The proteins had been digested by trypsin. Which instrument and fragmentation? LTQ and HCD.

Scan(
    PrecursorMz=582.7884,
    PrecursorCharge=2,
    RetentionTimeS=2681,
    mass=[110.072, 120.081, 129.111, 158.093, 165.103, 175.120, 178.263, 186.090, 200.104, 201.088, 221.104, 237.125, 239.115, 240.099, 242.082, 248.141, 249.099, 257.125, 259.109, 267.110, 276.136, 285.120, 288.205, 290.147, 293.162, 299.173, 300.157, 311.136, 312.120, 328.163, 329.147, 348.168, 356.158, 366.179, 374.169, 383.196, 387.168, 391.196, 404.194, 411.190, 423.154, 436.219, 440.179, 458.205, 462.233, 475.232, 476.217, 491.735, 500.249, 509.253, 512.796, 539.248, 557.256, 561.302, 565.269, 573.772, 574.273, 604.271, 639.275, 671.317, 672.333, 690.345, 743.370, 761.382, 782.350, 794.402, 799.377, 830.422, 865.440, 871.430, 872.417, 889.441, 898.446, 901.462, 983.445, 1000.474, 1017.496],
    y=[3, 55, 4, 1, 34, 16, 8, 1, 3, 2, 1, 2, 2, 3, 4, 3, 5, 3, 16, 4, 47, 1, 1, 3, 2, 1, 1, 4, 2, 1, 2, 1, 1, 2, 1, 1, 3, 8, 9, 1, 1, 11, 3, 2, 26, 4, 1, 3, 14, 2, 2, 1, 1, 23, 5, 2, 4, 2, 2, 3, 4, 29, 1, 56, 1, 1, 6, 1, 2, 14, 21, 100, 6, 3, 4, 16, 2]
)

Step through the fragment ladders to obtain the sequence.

Neutral mass 1163.562 Da (precursor m/z 582.7884, 2+).

y series, read from the C-terminus, starting from water plus a proton (19.018):
y1 175.120: +156.102 = R
y2 290.147: +115.027 = D
y3 391.196: +101.049 = T
y4 462.233: +71.037 = A
y5 561.302: +99.069 = V
y6 690.345: +129.043 = E
y7 761.382: +71.037 = A
y8 889.441: +128.059 = Q
y9 1017.496: +128.055 = Q
End of the y ladder to MH+: 147.07 = F

b ladder from the N-terminus, baseline proton = 1.007:
b2 276.136: +275.129 = a mass that would fit F + Q, or K + M(+15.99)
b3 404.194: +128.058 = Q
b4 475.232: +71.038 = A
b5 604.271: +129.039 = E

Matched to FQQAEVATDR, 1163.557 Da calc.

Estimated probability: 99%
Matched peaks: Imm-F (120.081), y1-17 (158.093), y1 (175.120), int(QA) (200.104), int(AE) (201.088), a2 (248.141), int(QQ) (257.125), b2-17 (259.109), b2 (276.136), y2 (290.147), int(AEV) (300.157), int(QAE-18) (311.136), int(QQA) (328.163), int(QAE) (329.147), y3-17 (374.169), b3-17 (387.168), y3 (391.196), b3 (404.194), y8-18^2+ (436.219), b4-17 (458.205), y4 (462.233), b4 (475.232), y9-18^2+ (500.249), y9^2+ (509.253), y5 (561.302), precursor-17^2+ (574.273), b5 (604.271), y6-18 (672.333), y6 (690.345), y7-18 (743.370), y7 (761.382), y8-18 (871.430), y8-17 (872.417), y8 (889.441), y9-17 (1000.474), y9 (1017.496)